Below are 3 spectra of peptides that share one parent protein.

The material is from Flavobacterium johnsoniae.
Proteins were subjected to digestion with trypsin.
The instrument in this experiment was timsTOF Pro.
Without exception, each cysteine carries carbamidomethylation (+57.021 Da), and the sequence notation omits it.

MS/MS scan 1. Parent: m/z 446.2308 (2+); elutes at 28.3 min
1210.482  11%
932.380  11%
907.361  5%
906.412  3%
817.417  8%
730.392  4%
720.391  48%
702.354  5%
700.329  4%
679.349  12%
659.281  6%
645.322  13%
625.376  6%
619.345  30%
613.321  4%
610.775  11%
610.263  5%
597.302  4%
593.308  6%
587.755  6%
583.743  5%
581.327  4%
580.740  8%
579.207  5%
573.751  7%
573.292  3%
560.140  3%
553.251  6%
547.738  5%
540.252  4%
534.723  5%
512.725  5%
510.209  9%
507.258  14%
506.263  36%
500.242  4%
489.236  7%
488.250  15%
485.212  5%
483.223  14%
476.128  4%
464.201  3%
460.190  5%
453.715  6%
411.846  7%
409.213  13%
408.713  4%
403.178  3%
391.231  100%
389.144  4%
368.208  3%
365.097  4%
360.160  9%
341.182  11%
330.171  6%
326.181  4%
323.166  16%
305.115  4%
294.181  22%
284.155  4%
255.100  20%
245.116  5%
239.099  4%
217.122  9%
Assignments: y(2) +FK = 294.181, y(3) +P = 391.231, y(4) +D = 506.263, y(5) +I = 619.345, y(6) +T = 720.391, y(4)-H2O = 488.250, y(4)-NH3 = 489.236, y(7)-NH3 = 817.417, y(7)-H2O++ = 408.713, y(7)-NH3++ = 409.213, b(5)-H2O = 483.223
Matches:
1. GNTIDPFK [high]

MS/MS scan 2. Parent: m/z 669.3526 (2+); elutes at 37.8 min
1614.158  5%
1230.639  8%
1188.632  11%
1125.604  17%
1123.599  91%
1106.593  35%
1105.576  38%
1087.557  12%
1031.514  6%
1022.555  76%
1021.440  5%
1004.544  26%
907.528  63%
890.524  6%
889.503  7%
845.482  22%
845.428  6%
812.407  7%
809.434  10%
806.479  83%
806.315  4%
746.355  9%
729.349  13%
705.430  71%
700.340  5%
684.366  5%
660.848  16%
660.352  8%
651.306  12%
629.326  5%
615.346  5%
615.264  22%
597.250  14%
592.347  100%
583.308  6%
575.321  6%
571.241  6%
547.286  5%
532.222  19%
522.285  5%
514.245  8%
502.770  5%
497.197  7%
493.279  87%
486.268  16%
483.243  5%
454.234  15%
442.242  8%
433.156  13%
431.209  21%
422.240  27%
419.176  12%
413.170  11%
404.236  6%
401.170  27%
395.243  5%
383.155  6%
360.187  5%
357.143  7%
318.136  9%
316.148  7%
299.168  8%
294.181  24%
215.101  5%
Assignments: y(2) +FK = 294.181, y(3) +Q = 422.240, y(4) +A = 493.279, y(5) +V = 592.347, y(6) +I = 705.430, y(7) +T = 806.479, y(8) +T = 907.528, y(9) +D = 1022.555, y(10) +T = 1123.599, b(2) +DV = 215.101, b(3) +T = 316.148, b(5) +DT = 532.222, b(7) +TI = 746.355, b(8) +V = 845.428, y(5)-NH3 = 575.321, y(8)-H2O = 889.503, y(9)-H2O = 1004.544, y(9)-H2O++ = 502.770, y(10)-H2O = 1105.576, b(4)-H2O = 413.170, b(6)-H2O = 615.264, p-H2O++ = 660.352, p-NH3++ = 660.848, internal TDTT = 419.176
Matches:
1. DVTDTTIVAQFK [high]

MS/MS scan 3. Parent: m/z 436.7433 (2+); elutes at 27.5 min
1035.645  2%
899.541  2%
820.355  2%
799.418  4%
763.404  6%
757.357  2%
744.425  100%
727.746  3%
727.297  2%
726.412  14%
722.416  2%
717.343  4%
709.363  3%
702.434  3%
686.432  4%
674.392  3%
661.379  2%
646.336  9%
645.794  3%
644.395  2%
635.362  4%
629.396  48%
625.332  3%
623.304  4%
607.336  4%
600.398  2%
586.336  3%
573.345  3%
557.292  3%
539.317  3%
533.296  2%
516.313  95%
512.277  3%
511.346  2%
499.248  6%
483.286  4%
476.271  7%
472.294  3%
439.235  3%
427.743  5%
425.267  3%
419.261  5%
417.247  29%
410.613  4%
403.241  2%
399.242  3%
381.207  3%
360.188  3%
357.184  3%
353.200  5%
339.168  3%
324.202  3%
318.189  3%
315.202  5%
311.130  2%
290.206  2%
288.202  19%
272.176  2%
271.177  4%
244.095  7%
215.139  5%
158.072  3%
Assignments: y(2) +IR = 288.202, y(3) +E = 417.247, y(4) +V = 516.313, y(5) +L = 629.396, y(5)++ = 315.202, y(6) +D = 744.425, b(3) +GAD = 244.095, y(2)-NH3 = 271.177, y(6)-H2O = 726.412, b(4)-H2O = 339.168, p-H2O++ = 427.743
Matches:
1. GADLVEIR [high]

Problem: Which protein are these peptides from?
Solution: Isoleucine--tRNA ligase (ileS, A0A1M5S454).

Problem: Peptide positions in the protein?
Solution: DVTDTTIVAQFK (204-215), GADLVEIR (317-324), GNTIDPFK (688-695).

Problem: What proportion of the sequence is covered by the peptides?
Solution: Out of 1133 residues, 28; that is 2%.